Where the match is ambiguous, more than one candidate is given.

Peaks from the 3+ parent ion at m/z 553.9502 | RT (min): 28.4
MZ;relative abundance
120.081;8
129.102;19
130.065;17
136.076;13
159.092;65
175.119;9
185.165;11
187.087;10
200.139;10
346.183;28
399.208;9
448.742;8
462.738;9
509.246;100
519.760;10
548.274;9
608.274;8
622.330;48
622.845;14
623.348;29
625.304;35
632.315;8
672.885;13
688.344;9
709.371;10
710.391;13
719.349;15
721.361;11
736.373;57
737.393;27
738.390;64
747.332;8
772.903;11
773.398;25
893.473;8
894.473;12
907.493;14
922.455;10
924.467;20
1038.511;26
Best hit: NQRPELWNIYNGR
Certainty: near certain, 99%
Other candidates: none close
Elemental formula: C73H110N24O21 | Calculated monoisotopic mass: 1658.8277 Da | Precursor error: +0.6 ppm | Share of listed intensity explained: 71% | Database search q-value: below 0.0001 | Measured neutral mass: 1658.829 Da | Order taken from the database: P4-E5, N11-G12
Labelled peaks:
| m/z | ion |
|---|---|
| 136.08 | imm Y |
| 159.09 | imm W |
| 175.12 | y1 |
| 346.18 | y3 |
| 399.21 | b3 |
| 462.74 | b7^2 |
| 509.25 | y4 |
| 519.76 | b8^2 |
| 548.27 | precursor-NH3^3 |
| 608.27 | b5-NH3 |
| 622.33 | y5 |
| 625.30 | b5 |
| 709.37 | y11^2 |
| 710.39 | a6 |
| 719.35 | y6-NH3 |
| 721.36 | b6-NH3 |
| 736.37 | y6 |
| 738.39 | b6 |
| 773.40 | y12^2 |
| 922.46 | y7 |
| 924.47 | b7 |
| 1038.51 | b8 |

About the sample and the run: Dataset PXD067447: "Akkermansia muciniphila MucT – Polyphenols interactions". Sampled organism(s): Akkermansia muciniphila ATCC BAA-835. Recorded for this sample: strain: MucT (ATCC BAA-835); material: cells; medium: basal medium; treatment: vehicle control; time: 12 h. Digest: trypsin. The peptide ions were fragmented by HCD; the mass spectrometer was Orbitrap Exploris 480.